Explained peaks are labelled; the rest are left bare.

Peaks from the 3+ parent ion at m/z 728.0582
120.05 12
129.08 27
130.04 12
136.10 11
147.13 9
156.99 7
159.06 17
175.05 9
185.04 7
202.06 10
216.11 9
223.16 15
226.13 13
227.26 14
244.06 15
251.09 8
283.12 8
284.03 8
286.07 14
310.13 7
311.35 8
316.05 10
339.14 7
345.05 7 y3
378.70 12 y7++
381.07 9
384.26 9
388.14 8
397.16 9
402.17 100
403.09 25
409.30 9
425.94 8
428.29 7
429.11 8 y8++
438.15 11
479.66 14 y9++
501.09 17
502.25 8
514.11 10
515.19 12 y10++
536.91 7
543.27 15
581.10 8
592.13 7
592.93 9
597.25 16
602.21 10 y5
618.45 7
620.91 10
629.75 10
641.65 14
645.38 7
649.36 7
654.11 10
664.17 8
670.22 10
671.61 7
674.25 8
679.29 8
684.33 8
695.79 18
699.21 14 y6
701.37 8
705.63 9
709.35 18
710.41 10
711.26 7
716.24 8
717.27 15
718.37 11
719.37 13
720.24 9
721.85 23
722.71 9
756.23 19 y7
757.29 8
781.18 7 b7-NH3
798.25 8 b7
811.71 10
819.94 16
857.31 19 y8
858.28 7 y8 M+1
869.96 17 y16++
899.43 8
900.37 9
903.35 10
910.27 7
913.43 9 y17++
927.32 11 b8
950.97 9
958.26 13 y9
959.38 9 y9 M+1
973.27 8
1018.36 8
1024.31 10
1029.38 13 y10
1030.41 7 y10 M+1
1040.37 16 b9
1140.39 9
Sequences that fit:
1) ENLSPKEEILATTGPEKPTK [confident, 99%]
Chemical formula: C95H160N24O34
Monoisotopic mass: 2181.1529 Da
Precursor error: -0.0 ppm

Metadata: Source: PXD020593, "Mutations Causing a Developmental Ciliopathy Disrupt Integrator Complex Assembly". Species listed for the study: Drosophila melanogaster and Homo sapiens. Sample conditions: strain: S2. The proteins had been digested by trypsin. These spectra were measured on Orbitrap Fusion. Fragment tolerance: 0.5 m/z.